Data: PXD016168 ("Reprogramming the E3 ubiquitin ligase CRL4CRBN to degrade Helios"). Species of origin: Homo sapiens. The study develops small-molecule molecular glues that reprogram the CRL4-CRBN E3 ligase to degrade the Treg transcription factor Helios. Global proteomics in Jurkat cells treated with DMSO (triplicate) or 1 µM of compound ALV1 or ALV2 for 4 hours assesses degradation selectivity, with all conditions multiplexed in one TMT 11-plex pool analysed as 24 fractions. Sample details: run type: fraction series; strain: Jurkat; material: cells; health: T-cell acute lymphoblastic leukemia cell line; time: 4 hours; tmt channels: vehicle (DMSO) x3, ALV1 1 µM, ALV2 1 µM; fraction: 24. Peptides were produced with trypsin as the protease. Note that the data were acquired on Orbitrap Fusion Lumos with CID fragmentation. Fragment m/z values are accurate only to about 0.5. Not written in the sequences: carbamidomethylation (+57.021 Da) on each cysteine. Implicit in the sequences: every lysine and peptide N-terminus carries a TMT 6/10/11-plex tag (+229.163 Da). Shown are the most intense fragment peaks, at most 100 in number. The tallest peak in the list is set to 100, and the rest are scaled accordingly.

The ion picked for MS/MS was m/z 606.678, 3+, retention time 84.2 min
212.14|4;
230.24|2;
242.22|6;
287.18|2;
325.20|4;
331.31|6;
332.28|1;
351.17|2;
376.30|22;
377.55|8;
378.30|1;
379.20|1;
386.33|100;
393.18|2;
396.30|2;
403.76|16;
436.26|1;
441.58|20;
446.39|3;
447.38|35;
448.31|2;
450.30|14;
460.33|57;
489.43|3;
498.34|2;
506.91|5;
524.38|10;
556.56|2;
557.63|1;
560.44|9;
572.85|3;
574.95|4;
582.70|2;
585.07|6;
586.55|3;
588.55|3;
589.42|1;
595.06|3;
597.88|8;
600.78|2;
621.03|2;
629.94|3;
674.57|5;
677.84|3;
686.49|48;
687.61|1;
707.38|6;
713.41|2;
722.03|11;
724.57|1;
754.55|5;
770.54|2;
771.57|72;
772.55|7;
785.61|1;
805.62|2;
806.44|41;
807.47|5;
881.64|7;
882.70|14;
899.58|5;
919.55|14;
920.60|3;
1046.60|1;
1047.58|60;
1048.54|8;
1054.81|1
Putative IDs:
* CTSEVIQPNLAK (99%)
PTMs: only the fixed ones
Chemical formula: C73[13C]8H138N18[15N]2O24S
Monoisotopic mass: 1817.0123 Da
Matched intensity: 80%
Bonds covered: 8 of 11
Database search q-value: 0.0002
Protein: Divergent protein kinase domain 1A (DIPK1A, Q5T7M9)
Protein positions: 354-365
Taxon: Homo sapiens
Peak assignments:
386.33 y5^2
771.57 y5
1047.58 b7
460.33 b6^2
686.49 b10^2
806.44 b5
447.38 y2
376.30 y1
403.76 b5^2
450.30 y6^2
919.55 b6
722.03 b11^2
524.38 b7^2
560.44 y3
1048.54 b7+i
772.55 y5+i
707.38 b4
674.57 y4
899.58 y6
807.47 b5+i
754.55 y5-NH3
506.91 y7^2
629.94 b9^2
920.60 b6+i
572.85 b8^2
448.31 y2+i